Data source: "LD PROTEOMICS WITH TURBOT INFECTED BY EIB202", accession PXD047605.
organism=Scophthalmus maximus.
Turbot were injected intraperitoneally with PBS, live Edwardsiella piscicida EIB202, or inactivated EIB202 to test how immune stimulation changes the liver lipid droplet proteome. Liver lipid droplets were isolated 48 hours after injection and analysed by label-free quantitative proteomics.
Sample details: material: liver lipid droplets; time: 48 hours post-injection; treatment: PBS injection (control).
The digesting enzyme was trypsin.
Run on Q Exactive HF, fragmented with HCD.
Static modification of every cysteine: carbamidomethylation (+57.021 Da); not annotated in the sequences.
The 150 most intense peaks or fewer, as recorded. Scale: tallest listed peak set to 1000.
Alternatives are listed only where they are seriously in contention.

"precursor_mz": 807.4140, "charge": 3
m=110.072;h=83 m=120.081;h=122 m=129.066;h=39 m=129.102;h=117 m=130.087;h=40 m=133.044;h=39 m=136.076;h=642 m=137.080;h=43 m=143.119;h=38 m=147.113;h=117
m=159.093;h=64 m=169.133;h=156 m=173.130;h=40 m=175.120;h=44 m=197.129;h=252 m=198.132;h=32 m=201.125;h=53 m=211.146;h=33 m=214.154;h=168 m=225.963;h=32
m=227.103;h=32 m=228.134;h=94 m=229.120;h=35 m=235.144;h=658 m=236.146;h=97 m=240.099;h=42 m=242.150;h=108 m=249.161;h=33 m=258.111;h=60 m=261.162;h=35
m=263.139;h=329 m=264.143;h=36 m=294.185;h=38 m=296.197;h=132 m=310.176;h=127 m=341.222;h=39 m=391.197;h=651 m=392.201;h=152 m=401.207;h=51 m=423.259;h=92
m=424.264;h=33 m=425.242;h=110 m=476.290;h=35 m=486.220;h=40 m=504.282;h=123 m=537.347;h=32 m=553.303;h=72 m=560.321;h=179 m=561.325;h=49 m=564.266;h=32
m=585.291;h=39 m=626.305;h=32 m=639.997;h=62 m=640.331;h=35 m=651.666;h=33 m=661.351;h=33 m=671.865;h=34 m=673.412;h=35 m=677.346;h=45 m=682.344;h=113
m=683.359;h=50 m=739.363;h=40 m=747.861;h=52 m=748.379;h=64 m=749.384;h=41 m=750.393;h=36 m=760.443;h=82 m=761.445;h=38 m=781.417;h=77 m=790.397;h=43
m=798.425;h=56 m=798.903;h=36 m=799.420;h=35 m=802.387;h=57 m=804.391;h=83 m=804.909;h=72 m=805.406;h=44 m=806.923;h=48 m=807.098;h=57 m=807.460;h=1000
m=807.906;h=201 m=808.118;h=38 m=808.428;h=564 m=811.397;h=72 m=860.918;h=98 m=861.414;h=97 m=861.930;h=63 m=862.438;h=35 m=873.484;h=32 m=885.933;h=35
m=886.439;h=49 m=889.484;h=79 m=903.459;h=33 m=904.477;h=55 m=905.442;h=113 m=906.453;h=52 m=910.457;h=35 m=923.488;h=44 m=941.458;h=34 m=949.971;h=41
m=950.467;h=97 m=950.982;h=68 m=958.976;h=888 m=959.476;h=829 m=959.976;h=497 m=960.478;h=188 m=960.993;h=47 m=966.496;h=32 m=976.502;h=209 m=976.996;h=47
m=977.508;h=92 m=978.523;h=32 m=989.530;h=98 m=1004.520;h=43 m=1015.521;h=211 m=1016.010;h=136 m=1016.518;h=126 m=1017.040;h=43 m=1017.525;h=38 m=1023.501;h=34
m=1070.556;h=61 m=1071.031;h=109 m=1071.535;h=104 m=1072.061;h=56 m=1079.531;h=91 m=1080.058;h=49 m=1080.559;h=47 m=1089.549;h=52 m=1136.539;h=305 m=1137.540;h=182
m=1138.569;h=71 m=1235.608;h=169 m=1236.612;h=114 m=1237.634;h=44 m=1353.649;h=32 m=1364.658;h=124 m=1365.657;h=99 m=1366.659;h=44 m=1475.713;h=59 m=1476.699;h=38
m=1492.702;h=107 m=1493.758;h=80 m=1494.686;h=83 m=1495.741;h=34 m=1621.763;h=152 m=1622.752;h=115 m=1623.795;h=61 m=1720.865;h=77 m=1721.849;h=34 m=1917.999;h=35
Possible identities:
1. YVQLPVVEQEVCSESIHLYK [confident]
Modified residues: only the fixed ones | Precursor error: +4.5 ppm | Cleavages seen: 18 of 19 | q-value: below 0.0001 | Neutral mass: 2419.220 Da
Fragment ions: imm(H) (110.072); y1-H2O (129.102); y1-NH3 (130.087); imm(C(cam)) (133.044); imm(Y) (136.076); imm(Y) M+1 (137.080); y1 (147.113); int(PV-CO) (169.133); int(SI-CO) (173.130); int(PV) (197.129); int(PV) M+1 (198.132); int(SI) (201.125); int(LP) (211.146); int(QL-CO) (214.154); int(VQ) (228.134); int(VE) (229.120); a2 (235.144); a2 M+1 (236.146); int(EQ-H2O) (240.099); int(QL) (242.150); int(EQ) (258.111); b2 (263.139); b2 M+1 (264.143); int(PVV) (296.197); y2 (310.176); b3 (391.197); b3 M+1 (392.201); y3 (423.259); y3 M+1 (424.264); int(PVVE) (425.242); a4 (476.290); int(VEQE) (486.220); b4 (504.282); y4 (560.321); y4 M+1 (561.325); y5 (673.412); y17³⁺ (677.346); int(PVVEQE) (682.344); y6 (760.443); y6 M+1 (761.445); y13-H2O²⁺ (802.387); y14²⁺ (860.918); y14²⁺ M+1 (861.414); y7 (889.484); y15²⁺ (910.457); y16-H2O²⁺ (949.971); y16-NH3²⁺ (950.467); y16²⁺ (958.976); y16²⁺ M+1 (959.476); y16²⁺ M+2 (959.976); y16²⁺ M+3 (960.478); y8 (976.502); y8 M+1 (977.508); y17²⁺ (1015.521); y18-H2O²⁺ (1070.556); y18-NH3²⁺ (1071.031); y18-NH3²⁺ M+1 (1071.535); y18²⁺ (1079.531); y9 (1136.539); y9 M+1 (1137.540); y10 (1235.608); y10 M+1 (1236.612); y11 (1364.658); y11 M+1 (1365.657); y11 M+2 (1366.659); y12-NH3 (1475.713); y12 (1492.702); y13 (1621.763); y13 M+1 (1622.752)